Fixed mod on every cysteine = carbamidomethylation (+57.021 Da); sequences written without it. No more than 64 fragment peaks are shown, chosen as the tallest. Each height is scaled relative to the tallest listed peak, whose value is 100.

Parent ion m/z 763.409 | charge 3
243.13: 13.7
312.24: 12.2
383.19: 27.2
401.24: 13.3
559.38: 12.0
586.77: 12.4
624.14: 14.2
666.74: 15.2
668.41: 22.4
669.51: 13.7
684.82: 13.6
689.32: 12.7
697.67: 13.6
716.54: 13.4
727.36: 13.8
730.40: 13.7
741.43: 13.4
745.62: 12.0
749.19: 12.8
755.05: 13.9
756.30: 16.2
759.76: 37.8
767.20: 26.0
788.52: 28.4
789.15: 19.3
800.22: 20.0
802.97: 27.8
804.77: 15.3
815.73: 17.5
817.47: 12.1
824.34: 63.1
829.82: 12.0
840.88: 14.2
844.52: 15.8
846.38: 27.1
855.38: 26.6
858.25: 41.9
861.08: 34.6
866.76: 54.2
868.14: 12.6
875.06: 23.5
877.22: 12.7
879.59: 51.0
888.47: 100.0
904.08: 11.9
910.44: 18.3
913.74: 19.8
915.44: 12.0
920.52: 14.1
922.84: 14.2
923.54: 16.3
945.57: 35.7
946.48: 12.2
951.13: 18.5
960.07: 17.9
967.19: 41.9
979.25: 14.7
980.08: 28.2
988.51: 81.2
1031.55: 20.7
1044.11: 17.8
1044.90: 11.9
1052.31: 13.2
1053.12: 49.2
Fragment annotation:
559.38 y5
730.40 y6
817.47 y7
945.57 y8
788.52 y14++
824.34 y15++
988.51 y18++
401.24 b4
383.19 b4-H2O
946.48 y8 iso1
Sequences that fit:
* ALESIQASLETEAKSK(+43.01)AELAR | medium
* ALESIQASLETEAK(+43.01)SKAELAR | very low

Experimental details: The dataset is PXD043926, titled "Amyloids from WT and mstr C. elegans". The sample comes from Caenorhabditis elegans. The sample: strain: N2; genotype: wild type; material: whole worms; time: young adult; extract: amyloid enrichment (water-recovered, NaCl-precipitated insoluble fraction). Enzyme used for proteolysis: trypsin. Acquired on Orbitrap Fusion Lumos with HCD. Fragment m/z values are accurate only to about 0.5.